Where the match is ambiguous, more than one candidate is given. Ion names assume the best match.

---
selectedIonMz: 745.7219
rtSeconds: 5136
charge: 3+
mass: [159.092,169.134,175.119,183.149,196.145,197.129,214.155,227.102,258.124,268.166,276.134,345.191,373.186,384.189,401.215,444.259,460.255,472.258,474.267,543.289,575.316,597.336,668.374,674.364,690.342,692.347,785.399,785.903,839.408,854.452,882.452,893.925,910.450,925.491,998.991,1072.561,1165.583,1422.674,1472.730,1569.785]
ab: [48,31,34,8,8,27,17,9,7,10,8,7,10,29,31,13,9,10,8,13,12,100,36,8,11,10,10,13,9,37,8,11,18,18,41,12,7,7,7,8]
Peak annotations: y1 at 175.12, y3 at 401.22, y5 at 597.34, y6 at 668.37, y7 at 854.45, y8 at 925.49, y9 at 1072.56, y13 at 1472.73, y14 at 1569.79, y14(2+) at 785.40, y16(2+) at 882.45, b3 at 276.13, b4 at 373.19, b5 at 472.26, y3-NH3 at 384.19, b3-H2O at 258.12, a4 at 345.19, a5 at 444.26, internal PV-CO at 169.13, internal PV at 197.13, internal PE at 227.10, internal APV at 268.17, internal PPPPA at 460.26, imm. W at 159.09, y14(2+) iso1 at 785.90
Best candidate: AGFPVPPPPATMFAWAPVPER
Reliability: very high
Modifications: none | Chemical formula: C108H155N25O25S | Calculated mass: 2234.1347 Da | Error: +4.1 ppm | Cleavages seen: 12 of 20 | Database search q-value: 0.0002 | From protein: Aminotransferase (SAMN04488557_1553, A0A1I7NC95) | Measured neutral mass: 2234.144 Da | Stretches of unproven order: A1-F3, P9-M12, P17-V18, P19-E20

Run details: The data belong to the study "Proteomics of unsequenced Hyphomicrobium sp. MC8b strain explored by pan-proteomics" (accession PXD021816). The sample derives from Hyphomicrobium sp. MC8b. Experimental condition: strain: MC8b; material: cells; medium: mineral minimal medium; time: exponential phase; genome: PRJEB40967. Enzyme: trypsin. Which instrument? Q Exactive HF.